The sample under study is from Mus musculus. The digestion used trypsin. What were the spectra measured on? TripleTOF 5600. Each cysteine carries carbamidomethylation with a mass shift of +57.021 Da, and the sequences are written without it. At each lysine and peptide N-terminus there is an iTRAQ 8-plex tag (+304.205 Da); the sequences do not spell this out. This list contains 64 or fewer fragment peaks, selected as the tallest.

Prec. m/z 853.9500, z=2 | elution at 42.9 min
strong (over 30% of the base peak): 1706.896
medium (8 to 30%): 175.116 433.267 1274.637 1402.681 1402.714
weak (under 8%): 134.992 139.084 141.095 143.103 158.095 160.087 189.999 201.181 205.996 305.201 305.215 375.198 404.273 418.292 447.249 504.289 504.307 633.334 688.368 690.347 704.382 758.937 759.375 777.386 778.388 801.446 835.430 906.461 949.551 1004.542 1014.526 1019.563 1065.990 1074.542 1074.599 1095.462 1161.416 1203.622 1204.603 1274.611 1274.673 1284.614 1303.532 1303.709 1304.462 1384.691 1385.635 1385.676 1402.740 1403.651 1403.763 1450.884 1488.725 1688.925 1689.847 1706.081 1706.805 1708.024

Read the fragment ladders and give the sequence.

The precursor has m/z 853.9500 and charge 2+, which gives a neutral mass of 1705.885 Da.

y fragments, read from the C-terminus, starting with one water and one proton (19.018):
y1 175.116: +156.098 = R
y3 375.198: +200.082 = a gap, perhaps A + E
y ion 688.368: +313.170 = a gap that this step does not resolve
y ion 801.446: +113.078 = L/I
y ion 1074.542: +273.096 = a gap, perhaps C(+57.02) + L/I, or S + W
y ion 1274.637: +200.095 = a gap, perhaps A + E
Spacing between the final y ion and MH+: 432.26 = Q with the terminal +304.21

Starting from a proton (1.007), the b series reads from the N-terminus:
b1 433.267: +432.260 = Q with the terminal +304.21
b2 504.307: +71.040 = A
b4 704.382: +200.075 = a gap, perhaps A + E
b5 835.430: +131.048 = M
b6 906.461: +71.031 = A
b7 1019.563: +113.102 = L/I
b ion 1403.763: +384.200 = a gap that this step does not resolve
Gap from the last b ion to MH+ - H2O: 285.12 = a gap that this step does not resolve

From b 504.307, y 1074.542 and the neutral mass: 129.05 = E
From b 704.382, y 1074.542 and the neutral mass: 71.02 = A
From b 1403.763, y 375.198 and the neutral mass: 71.06 = A
From b 1403.763, y 175.116 and the neutral mass: 129.02 = E

From these steps alone: QAEAMAL<313.170>AER. Mass does not tell L from I, so L stands for either.

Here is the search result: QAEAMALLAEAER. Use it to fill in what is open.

313.170: LAE, 313.164 by calculation
Its calculated mass is 1705.898 Da, and the precursor gives 1705.885.

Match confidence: firm
Fragment ions: 1706.896 precursor, 1274.637 y12, 433.267 b1, 175.116 y1, 1074.542 y10, 835.430 b5, 375.198 y3, 1203.622 y11, 801.446 y7, 305.215 intact tag, 688.368 y6, 906.461 b6, 704.382 b4, 504.307 b2, 158.095 y1-NH3, 1019.563 b7, 1403.763 b11